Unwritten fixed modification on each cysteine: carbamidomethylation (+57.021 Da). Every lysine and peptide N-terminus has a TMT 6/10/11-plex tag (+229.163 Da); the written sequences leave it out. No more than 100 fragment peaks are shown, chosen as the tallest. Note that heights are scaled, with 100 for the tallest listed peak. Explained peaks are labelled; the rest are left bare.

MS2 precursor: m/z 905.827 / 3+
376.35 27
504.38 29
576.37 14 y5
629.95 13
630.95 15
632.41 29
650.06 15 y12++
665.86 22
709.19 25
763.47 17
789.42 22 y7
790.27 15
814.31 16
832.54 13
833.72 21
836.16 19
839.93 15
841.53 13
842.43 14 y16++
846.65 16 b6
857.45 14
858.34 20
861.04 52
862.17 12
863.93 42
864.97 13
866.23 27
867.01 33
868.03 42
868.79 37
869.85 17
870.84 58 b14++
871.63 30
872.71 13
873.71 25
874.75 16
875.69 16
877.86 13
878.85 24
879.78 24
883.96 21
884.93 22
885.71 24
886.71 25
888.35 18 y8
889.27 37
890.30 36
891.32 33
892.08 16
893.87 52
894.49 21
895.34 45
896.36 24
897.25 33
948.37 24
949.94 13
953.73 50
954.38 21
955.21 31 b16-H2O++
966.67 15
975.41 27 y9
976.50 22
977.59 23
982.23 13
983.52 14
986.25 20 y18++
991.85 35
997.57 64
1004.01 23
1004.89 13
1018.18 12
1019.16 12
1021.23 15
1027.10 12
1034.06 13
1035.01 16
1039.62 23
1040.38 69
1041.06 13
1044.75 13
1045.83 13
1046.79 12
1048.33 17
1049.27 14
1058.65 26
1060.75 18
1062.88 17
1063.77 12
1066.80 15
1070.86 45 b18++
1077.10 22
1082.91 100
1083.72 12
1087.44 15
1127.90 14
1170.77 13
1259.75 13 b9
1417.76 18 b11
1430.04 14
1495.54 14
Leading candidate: LN(+0.98)VTSTWNLASPLLSVNVDGTQR [long shot]

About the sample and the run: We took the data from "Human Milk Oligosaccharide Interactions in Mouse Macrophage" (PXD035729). The sample was prepared from Mus musculus. Conditions of this sample: strain: RAW 264.7; material: macrophage cells; extract: streptavidin enrichment of probe-crosslinked proteins. The protease used was trypsin. Fragmentation was carried out by CID. The fragment scans are low resolution (about ±0.5 m/z).